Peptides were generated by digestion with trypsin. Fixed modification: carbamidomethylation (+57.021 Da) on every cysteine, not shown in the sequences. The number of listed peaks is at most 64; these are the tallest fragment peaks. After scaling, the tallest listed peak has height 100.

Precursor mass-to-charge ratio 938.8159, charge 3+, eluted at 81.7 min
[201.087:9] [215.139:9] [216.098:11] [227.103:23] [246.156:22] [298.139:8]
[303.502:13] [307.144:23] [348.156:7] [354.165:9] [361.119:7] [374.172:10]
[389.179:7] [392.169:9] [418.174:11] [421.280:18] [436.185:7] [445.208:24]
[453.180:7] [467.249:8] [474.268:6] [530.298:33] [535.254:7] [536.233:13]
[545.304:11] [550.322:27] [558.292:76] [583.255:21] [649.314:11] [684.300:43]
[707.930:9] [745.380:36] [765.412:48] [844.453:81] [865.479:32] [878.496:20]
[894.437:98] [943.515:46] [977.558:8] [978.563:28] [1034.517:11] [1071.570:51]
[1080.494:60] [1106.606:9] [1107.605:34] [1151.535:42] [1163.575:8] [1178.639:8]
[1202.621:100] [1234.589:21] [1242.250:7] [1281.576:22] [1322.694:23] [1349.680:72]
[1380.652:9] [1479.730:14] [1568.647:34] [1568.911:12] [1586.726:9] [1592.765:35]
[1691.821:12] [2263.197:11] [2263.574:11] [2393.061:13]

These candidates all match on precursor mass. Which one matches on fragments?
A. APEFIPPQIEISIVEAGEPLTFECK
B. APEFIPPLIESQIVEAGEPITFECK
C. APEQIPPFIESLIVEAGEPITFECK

APEFIPPLIESQIVEAGEPITFECK, option B.

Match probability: 0.99
Ion assignments: b3 (298.14); y2 (307.14); int PEF (374.17); y3-H2O (418.17); int IPPL (421.28); y3 (436.19); b4 (445.21); a5 (530.30); int PPLIE (550.32); b5 (558.29); y4 (583.26); y5 (684.30); b8 (865.48); y7 (894.44); b9 (978.56); y9 (1080.49); b10 (1107.61); y10 (1151.54); b12 (1322.69)